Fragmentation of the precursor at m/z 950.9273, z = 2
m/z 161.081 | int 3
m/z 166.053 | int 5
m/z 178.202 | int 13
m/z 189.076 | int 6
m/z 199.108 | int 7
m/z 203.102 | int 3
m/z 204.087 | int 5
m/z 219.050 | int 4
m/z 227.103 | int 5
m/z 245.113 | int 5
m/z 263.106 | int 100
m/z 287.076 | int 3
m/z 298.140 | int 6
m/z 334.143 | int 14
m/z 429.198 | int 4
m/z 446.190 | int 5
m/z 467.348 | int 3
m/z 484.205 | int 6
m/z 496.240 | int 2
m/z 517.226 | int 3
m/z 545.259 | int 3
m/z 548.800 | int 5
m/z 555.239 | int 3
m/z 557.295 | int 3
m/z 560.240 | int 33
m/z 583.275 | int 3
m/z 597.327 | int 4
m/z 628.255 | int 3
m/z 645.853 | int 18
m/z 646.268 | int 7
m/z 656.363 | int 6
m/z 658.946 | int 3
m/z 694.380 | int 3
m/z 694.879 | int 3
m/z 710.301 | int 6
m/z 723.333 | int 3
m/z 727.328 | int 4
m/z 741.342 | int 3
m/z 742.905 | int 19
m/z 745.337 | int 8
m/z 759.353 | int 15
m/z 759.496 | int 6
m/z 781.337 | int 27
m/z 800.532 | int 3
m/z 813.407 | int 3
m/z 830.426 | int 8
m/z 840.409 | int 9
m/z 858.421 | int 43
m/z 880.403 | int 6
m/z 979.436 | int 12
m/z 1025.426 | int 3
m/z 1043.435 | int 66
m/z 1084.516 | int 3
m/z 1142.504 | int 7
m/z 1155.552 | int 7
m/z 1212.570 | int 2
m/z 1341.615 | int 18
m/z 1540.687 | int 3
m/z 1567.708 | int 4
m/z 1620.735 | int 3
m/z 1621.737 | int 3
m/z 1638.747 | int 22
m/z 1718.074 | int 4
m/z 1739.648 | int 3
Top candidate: DSKDAEIVPEAGEPEAPM(ox) (0.99)
PTMs: oxidation on M18 | Calculated monoisotopic mass: 1899.8408 Da | Mass error: -0.4 ppm | Matched intensity: 69% | Bond coverage: 12 of 17 | Protein's organism: Physcomitrium patens | Neutral mass: 1899.840 Da
Peak identities: y1 166.053, y2 263.106, y3 334.143, y5 560.240, y10 1043.435, y11 1142.504, b4 446.190, b5 517.226, b6 646.268, b7 759.353, b8 858.421, b10 1084.516, b11 1155.552, b12 1212.570, b13 1341.615, b15 1567.708, b16 1638.747, y2-CH4SO 199.108, y5-CH4SO 496.240, y10-CH4SO 979.436, y10-H2O 1025.426, b6-H2O 628.255, b7-H2O 741.342, b8-H2O 840.409, b16-H2O 1620.735, b16-NH3 1621.737, a8 830.426, int(PE) 227.103, int(PEA) 298.140, int(DAEI) 429.198, int(PEAGE) 484.205

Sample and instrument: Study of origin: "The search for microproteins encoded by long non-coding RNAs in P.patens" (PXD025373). The sample was obtained from Physcomitrium patens. Experimental condition: material: gametophore; extract: endogenous peptides. These are peptides measured without any protease digest. Instrument: Q Exactive HF (fragmentation by HCD).